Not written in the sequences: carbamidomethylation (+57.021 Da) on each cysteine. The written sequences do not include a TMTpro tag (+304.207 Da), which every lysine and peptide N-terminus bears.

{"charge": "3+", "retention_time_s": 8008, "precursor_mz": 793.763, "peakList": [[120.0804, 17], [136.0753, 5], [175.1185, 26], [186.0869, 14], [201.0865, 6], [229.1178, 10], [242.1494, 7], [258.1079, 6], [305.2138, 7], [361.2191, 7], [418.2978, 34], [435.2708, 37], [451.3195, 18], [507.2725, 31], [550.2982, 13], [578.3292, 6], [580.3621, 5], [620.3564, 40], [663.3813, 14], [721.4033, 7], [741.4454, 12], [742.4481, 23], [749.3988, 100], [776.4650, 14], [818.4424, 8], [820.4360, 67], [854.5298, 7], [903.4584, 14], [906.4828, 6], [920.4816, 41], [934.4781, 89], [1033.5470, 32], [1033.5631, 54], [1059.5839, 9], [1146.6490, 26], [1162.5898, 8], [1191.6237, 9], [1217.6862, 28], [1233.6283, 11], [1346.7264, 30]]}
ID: SDLEANVEALIQEIDFLR
Est. probability: 99%
Modifications: only the fixed ones; Elemental formula: C99[13C]7H172N24[15N]2O35; Calculated mass: 2378.2654 Da; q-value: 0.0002; Order taken from the database: S1-D2, Q12-E13, F16-L17
Marked peaks: 749.3988 = b4, 934.4781 = b6, 820.4360 = b5, 1033.5631 = y8, 920.4816 = y7, 620.3564 = b3, 435.2708 = y3, 1033.5470 = b7, 507.2725 = b2, 1217.6862 = y10, 175.1185 = y1, 1146.6490 = y9, 120.0804 = Imm-F, 663.3813 = y5, 186.0869 = AN internal, 903.4584 = y7-17, 550.2982 = y4, 1233.6283 = b9, 229.1178 = DL internal, 1162.5898 = b8, 721.4033 = a4, 242.1494 = IQ internal, 305.2138 = intact tag, 201.0865 = EA internal, 258.1079 = QE internal, 906.4828 = a6

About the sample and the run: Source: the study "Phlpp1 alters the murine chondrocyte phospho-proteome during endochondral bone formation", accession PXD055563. Species of origin: Mus musculus. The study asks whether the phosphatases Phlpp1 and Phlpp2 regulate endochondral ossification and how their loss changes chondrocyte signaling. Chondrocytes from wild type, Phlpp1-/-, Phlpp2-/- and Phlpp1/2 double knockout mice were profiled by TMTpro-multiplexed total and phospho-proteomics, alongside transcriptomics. Conditions of this sample: material: chondrocytes; extract: total protein (unenriched); fraction: 03. The digestion used trypsin. Measured on Orbitrap Fusion Lumos.